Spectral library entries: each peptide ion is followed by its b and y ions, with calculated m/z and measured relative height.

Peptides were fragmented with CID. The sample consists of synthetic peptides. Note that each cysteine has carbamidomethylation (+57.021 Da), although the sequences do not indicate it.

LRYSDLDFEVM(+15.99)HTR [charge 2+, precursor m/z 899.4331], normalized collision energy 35
270.192  2 <b_2+>
276.167  1 <y_2+>
413.226  3 <y_3+>
432.217  1 <b_7++>
433.256  1 <b_3+>
468.224  1 <y_7++>
520.288  2 <b_4+>
560.261  2 <y_4+>
570.272  1 <b_9++>
582.279  1 <y_9++>
619.806  1 <b_10++>
635.315  82 <b_5+>
639.793  1 <y_10++>
659.329  8 <y_5+>
683.309  1 <y_11++>
693.324  1 <b_11++>
748.399  5 <b_6+>
761.853  1 <b_12++>
764.840  1 <y_12++>
788.372  2 <y_6+>
812.377  3 <b_13++>
842.891  1 <y_13++>
863.426  100 <b_7+>
935.440  57 <y_7+>
1010.494  2 <b_8+>
1050.467  5 <y_8+>
1139.537  18 <b_9+>
1163.551  48 <y_9+>
1238.605  5 <b_10+>
1278.578  1 <y_10+>
1365.610  2 <y_11+>
1385.641  2 <b_11+>
1522.699  1 <b_12+>
1528.674  7 <y_12+>
1623.747  2 <b_13+>

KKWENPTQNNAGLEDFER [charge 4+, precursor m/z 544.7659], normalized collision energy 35
175.119  7 <y_1+>
222.142  1 <b_3++>
226.119  1 <y_3++>
229.459  1 <b_5+++>
257.197  1 <b_2+>
261.810  2 <b_6+++>
283.632  2 <y_4++>
295.492  1 <b_7+++>
304.162  4 <y_2+>
338.179  1 <b_8+++>
348.153  6 <y_5++>
376.193  1 <b_9+++>
392.211  1 <b_6++>
404.695  13 <y_6++>
414.207  42 <b_10+++>
433.206  10 <y_7++>
437.886  45 <b_11+++>
442.735  3 <b_7++>
443.277  3 <b_3+>
451.230  12 <y_3+>
456.893  11 <b_12+++>
468.725  4 <y_8++>
494.588  44 <b_13+++>
537.602  2 <b_14+++>
563.786  4 <b_9++>
566.257  22 <y_4+>
572.319  3 <b_4+>
575.945  8 <b_15+++>
582.768  2 <y_10++>
620.807  33 <b_10++>
624.967  4 <b_16+++>
646.797  3 <y_11++>
656.326  16 <b_11++>
667.982  10 <b_17+++>
683.320  8 <y_17+++>
684.836  100 <b_12++>
686.362  23 <b_5+>
695.299  54 <y_5+>
697.321  11 <y_12++>
741.378  29 <b_13++>
783.415  1 <b_6+>
805.900  4 <b_14++>
808.384  6 <y_6+>
863.413  2 <b_15++>
865.405  32 <y_7+>
867.390  4 <y_15++>
884.462  1 <b_7+>
936.442  2 <y_8+>
960.430  1 <y_16++>
1001.469  1 <b_17++>
1012.521  1 <b_8+>
1024.477  1 <y_17++>
1050.485  1 <y_9+>
1126.564  1 <b_9+>

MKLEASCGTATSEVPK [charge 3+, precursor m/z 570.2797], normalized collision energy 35
172.121  1 <y_3++>
187.117  1 <b_3++>
244.166  14 <y_2+>
260.143  7 <b_2+>
280.158  1 <y_5++>
287.157  1 <b_5++>
330.673  5 <b_6++>
330.682  5 <y_6++>
343.234  3 <y_3+>
366.200  3 <y_7++>
373.227  3 <b_3+>
410.688  3 <b_7++>
416.724  3 <y_8++>
439.199  6 <b_8++>
445.235  2 <y_9++>
472.277  6 <y_4+>
489.723  17 <b_9++>
502.269  12 <b_4+>
525.241  24 <b_10++>
525.250  24 <y_10++>
559.309  100 <y_5+>
573.307  1 <b_5+>
575.765  1 <b_11++>
604.285  6 <y_12++>
619.281  2 <b_12++>
660.339  40 <b_6+>
660.356  40 <y_6+>
683.802  5 <b_13++>
725.348  12 <y_14++>
731.393  16 <y_7+>
733.337  23 <b_14++>
781.863  4 <b_15++>
789.396  2 <y_15++>
820.369  4 <b_7+>
832.441  3 <y_8+>
877.391  3 <b_8+>
889.463  5 <y_9+>
978.438  3 <b_9+>
1049.475  1 <b_10+>
1049.493  1 <y_10+>
1150.523  1 <b_11+>
1207.562  1 <y_12+>

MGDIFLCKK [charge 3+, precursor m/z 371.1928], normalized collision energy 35
138.108  1 <y_2++>
147.113  1 <y_1+>
189.069  1 <b_2+>
218.123  1 <y_3++>
274.665  1 <y_4++>
275.208  1 <y_2+>
304.096  1 <b_3+>
348.199  1 <y_5++>
404.741  6 <y_6++>
417.180  1 <b_4+>
435.238  3 <y_3+>
462.255  5 <y_7++>
483.233  1 <b_8++>
490.765  100 <y_8++>
548.323  2 <y_4+>
564.249  1 <b_5+>
677.333  1 <b_6+>
695.391  1 <y_5+>
808.475  1 <y_6+>

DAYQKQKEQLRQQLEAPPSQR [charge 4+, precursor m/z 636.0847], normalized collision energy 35
187.071  1 <b_2+>
244.135  3 <y_4++>
288.152  1 <b_7+++>
292.661  52 <y_5++>
303.178  1 <y_2+>
328.180  3 <y_6++>
331.166  1 <b_8+++>
350.135  3 <b_3+>
390.210  4 <y_3+>
411.547  1 <b_10+++>
431.725  1 <b_7++>
437.237  1 <y_11+++>
449.243  1 <y_8++>
463.581  1 <b_11+++>
478.193  3 <b_4+>
487.262  55 <y_4+>
496.246  5 <b_8++>
506.267  2 <b_12+++>
513.272  2 <y_9++>
517.618  1 <y_13+++>
548.953  10 <b_13+++>
560.275  4 <b_9++>
560.632  4 <y_14+++>
577.302  18 <y_10++>
584.315  85 <y_5+>
586.648  12 <b_14+++>
603.331  8 <y_15+++>
606.288  4 <b_5+>
616.817  5 <b_10++>
646.017  3 <y_16+++>
655.352  37 <y_6+>
685.692  8 <b_17+++>
688.715  11 <y_17+++>
694.868  3 <b_11++>
711.894  7 <y_12++>
731.401  11 <y_18+++>
734.347  4 <b_6+>
758.897  3 <b_12++>
775.924  12 <y_13++>
784.395  20 <y_7+>
789.740  2 <b_20+++>
809.435  1 <y_20+++>
822.926  22 <b_13++>
840.445  12 <y_14++>
862.442  3 <b_7+>
879.468  16 <b_14++>
897.479  3 <y_8+>
904.492  2 <y_15++>
943.990  36 <b_15++>
968.522  1 <y_16++>
979.508  100 <b_16++>
991.484  1 <b_8+>
1025.537  1 <y_9+>
1032.569  1 <y_17++>
1076.561  1 <b_18++>
1096.598  1 <y_18++>
1119.543  1 <b_9+>
1153.596  1 <y_10+>
1178.130  1 <y_19++>
1213.649  1 <y_20++>
1232.627  1 <b_10+>
1309.697  1 <y_11+>
1388.728  1 <b_11+>
1516.787  1 <b_12+>

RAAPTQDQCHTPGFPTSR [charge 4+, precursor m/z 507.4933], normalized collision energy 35
175.119  1 <y_1+>
182.103  1 <y_3++>
198.621  1 <b_4++>
228.146  2 <b_2+>
230.629  55 <y_4++>
249.145  3 <b_5++>
262.151  4 <y_2+>
299.183  11 <b_3+>
304.164  19 <y_5++>
313.174  4 <b_6++>
332.674  1 <y_6++>
363.199  10 <y_3+>
370.688  5 <b_7++>
381.201  5 <y_7++>
387.182  2 <y_10+++>
389.177  1 <b_10+++>
396.235  1 <b_4+>
422.860  2 <b_11+++>
429.868  3 <y_11+++>
431.725  3 <y_8++>
434.717  10 <b_8++>
455.211  3 <b_12+++>
460.251  77 <y_4+>
468.210  8 <y_12+++>
474.218  19 <b_13+++>
497.283  18 <b_5+>
500.254  10 <y_9++>
514.733  9 <b_9++>
523.241  55 <b_14+++>
544.579  4 <y_14+++>
555.591  5 <b_15+++>
576.930  2 <y_15+++>
580.269  18 <y_10++>
583.262  6 <b_10++>
589.274  7 <b_16+++>
600.609  7 <y_16+++>
607.320  5 <y_5+>
618.285  5 <b_17+++>
624.288  4 <y_17+++>
625.342  16 <b_6+>
633.786  8 <b_11++>
644.299  8 <y_11++>
664.341  3 <y_6+>
682.312  4 <b_12++>
701.812  57 <y_12++>
710.823  88 <b_13++>
740.369  3 <b_7+>
761.394  4 <y_7+>
765.841  9 <y_13++>
784.357  100 <b_14++>
862.442  1 <y_8+>
868.427  5 <b_8+>
883.407  1 <b_16++>
900.410  1 <y_16++>